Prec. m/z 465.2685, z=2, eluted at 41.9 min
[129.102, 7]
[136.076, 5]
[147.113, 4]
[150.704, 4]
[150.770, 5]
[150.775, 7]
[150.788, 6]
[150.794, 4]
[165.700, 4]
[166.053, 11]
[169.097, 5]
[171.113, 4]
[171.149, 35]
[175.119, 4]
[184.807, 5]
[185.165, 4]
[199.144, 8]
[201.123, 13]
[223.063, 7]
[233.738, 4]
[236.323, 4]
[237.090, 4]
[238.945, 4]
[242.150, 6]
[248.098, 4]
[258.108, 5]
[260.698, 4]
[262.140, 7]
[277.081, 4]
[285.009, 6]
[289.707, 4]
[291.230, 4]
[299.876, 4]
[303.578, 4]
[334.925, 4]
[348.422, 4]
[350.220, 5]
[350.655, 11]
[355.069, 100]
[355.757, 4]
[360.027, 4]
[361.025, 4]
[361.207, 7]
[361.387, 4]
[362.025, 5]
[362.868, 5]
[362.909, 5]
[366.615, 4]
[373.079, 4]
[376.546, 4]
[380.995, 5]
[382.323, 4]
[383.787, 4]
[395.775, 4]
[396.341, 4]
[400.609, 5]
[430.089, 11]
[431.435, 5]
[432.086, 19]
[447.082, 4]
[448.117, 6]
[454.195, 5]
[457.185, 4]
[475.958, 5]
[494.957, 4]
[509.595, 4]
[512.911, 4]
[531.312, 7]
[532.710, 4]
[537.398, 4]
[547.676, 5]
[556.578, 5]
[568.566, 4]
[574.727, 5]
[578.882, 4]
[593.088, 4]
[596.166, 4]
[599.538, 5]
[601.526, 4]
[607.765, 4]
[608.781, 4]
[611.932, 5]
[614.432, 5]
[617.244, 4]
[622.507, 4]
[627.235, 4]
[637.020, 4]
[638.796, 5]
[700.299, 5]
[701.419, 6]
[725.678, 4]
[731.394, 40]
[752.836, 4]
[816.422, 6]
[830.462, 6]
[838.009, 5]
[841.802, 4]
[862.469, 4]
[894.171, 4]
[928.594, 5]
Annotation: 129.102 = y1-H2O, 147.113 = y1, 171.149 = a2, 199.144 = b2, 262.140 = y2, 361.207 = y3, 531.312 = y5, 731.394 = y7, 830.462 = y8
Peptide: VVAEGIVDK
Confidence: 99%
PTMs: none; Molecular formula: C41H72N10O14; Explained intensity: 18%; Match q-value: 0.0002; Protein: Uncharacterized protein (CHLRE_16g695050v5, A0A2K3CS97); Protein's organism: Chlamydomonas reinhardtii; Neutral mass: 928.522 Da; Order not shown by the fragments: A3-E4, G5-I6

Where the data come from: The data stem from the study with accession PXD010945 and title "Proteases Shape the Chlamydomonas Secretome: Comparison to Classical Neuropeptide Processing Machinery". The sample was prepared from Chlamydomonas reinhardtii. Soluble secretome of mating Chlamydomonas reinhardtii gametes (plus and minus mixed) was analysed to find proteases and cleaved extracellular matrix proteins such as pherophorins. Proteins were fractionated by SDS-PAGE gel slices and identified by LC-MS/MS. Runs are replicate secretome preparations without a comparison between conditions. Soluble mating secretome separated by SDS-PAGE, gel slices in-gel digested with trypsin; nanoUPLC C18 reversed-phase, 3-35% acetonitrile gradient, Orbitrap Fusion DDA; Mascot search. Conditions of this sample: material: soluble secretome of mating gametes; extract: SDS-PAGE gel slice, tryptic digest. The digesting enzyme was trypsin. Spectra from Orbitrap Fusion.